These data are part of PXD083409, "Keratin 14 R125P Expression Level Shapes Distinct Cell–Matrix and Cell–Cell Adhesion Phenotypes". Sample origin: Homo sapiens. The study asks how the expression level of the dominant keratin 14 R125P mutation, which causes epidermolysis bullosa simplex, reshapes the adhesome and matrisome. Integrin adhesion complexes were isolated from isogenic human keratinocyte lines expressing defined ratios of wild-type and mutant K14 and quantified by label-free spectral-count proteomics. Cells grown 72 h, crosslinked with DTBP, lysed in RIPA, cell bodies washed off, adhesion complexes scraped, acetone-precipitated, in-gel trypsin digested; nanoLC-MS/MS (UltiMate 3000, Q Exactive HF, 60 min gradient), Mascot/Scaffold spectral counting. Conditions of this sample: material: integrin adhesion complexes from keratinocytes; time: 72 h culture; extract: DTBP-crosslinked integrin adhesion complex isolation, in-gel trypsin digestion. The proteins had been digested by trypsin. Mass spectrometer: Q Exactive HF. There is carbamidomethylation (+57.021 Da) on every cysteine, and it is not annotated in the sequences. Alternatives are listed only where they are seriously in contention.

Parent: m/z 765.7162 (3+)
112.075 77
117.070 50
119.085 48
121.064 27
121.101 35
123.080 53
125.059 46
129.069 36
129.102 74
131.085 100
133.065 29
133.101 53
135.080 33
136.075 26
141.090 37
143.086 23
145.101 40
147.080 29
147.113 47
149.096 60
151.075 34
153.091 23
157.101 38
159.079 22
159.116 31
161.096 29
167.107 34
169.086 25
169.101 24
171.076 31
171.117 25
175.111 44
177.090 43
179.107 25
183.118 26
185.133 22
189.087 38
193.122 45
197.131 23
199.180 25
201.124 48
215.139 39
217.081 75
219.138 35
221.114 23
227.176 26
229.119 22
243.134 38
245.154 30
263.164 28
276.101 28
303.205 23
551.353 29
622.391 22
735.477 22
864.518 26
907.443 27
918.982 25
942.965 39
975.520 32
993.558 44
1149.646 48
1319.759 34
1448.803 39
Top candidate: none found